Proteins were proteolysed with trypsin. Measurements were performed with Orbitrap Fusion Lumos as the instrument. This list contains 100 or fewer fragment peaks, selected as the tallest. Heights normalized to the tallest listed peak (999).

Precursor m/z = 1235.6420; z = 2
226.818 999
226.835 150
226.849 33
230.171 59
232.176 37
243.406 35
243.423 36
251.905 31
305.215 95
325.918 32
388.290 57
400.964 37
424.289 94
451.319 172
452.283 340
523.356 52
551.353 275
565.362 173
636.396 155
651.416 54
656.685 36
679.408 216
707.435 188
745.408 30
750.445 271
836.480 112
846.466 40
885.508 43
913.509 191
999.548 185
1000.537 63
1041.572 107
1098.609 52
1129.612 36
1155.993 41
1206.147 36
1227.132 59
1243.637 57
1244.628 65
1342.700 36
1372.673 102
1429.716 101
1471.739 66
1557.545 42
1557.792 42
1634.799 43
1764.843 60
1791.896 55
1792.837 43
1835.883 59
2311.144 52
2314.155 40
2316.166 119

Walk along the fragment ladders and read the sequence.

The precursor ion (m/z 1235.6420, charge 2+) has a neutral mass of 2469.269 Da.

The y-ion series, read from the C-terminus, with a start of 19.018 (water plus a proton):
y1 451.319: +432.301 = K(+304.21)
y2 565.362: +114.043 = N
y3 636.396: +71.034 = A
y4 707.435: +71.039 = A
y5 836.480: +129.045 = E
y6 999.548: +163.068 = Y
y7 1098.609: +99.061 = V
y 1429.716: +331.107 = a gap that this step does not resolve
y 1557.792: +128.076 = Q
y 1791.896: +234.104 = perhaps A + Y, or F + S, or H + P (order unknown)
Between the last y ion and the whole peptide (MH+): 678.38 = a gap that this step does not resolve

Start at 1.007 (a proton) and follow the b series from the N-terminus:
b1 452.283: +451.276 = F with the terminal +304.21
b2 551.353: +99.070 = V
b3 679.408: +128.055 = Q
b4 750.445: +71.037 = A
b5 913.509: +163.064 = Y
b6 1041.572: +128.063 = Q
b8 1243.637: +202.065 = perhaps A + M, or C + V, or D + S (order unknown)
b9 1372.673: +129.036 = E
b10 1471.739: +99.066 = V
b11 1634.799: +163.060 = Y

Together the steps give (tmtpro)-FVQAYQ<gap 202.065>EVYEAANK(tmtpro), with each open stretch written as its mass.

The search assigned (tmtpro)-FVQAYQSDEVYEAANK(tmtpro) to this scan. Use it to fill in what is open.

202.065 Da is SD, whose residues add up to 202.059.
Its calculated mass is 2469.267 Da, and the precursor gives 2469.269.

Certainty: secure
Peak labels:
y1	451.319
y2	565.362
y3	636.396
y4	707.435
y5	836.480
y6	999.548
y7	1098.609
y9	1342.700
y10	1429.716
y11	1557.792
y13	1791.896
b1	452.283
b2	551.353
b3	679.408
b4	750.445
b5	913.509
b6	1041.572
b8	1243.637
b9	1372.673
b10	1471.739
b11	1634.799
a1	424.289
a2	523.356
a3	651.416
p-NH3 2+	1227.132
whole tag	305.215